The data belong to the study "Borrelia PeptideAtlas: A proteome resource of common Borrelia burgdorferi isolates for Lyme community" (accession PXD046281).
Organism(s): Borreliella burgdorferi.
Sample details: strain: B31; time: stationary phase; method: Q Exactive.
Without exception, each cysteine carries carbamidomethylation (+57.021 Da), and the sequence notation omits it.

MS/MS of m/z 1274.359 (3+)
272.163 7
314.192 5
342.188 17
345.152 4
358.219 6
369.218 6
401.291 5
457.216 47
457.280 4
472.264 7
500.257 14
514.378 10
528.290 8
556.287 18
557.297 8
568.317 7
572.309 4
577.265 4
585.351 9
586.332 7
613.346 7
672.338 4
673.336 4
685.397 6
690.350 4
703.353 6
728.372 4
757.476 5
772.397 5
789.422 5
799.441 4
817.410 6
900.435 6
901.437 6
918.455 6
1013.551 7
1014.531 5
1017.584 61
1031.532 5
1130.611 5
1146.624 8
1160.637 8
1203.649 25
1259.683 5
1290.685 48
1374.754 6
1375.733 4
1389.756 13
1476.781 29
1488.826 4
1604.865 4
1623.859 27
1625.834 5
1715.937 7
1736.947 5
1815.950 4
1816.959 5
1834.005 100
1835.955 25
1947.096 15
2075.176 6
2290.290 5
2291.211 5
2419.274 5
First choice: TGLPMIDVFN(deam)TLVESQKLPIFSVSGEPYNELLIR
Confidence: 60%
Also possible: TGLPMIDVFNTLVESQKLPIFSVSGEPYNELLIR at M+1 (prob. 35%)
Measured neutral mass: 3820.055 Da
Fragment ions (best match): 272.16 is b3 | 342.19 is LPM internal | 358.22 is PIF internal | 369.22 is b4 | 401.29 is y3 | 457.22 is PMID internal | 457.28 is SQKL internal | 472.26 is a5 | 500.26 is b5 | 514.38 is y4 | 556.29 is PMIDV internal | 557.30 is PMIDV internal M+1 | 585.35 is a6 | 613.35 is b6 | 703.35 is PMIDVF internal | 728.37 is b7 | 757.48 is y6 | 1017.58 is y8 | 1146.62 is y9 | 1203.65 is y10 | 1259.68 is y22^2 | 1290.69 is y11 | 1389.76 is y12 | 1476.78 is y13 | 1488.83 is y26-H2O^2 | 1604.87 is y28^2 | 1623.86 is y14 | 1736.95 is y15 | 1816.96 is y16-NH3 | 1834.01 is y16 | 1947.10 is y17 | 2075.18 is y18 | 2290.29 is y20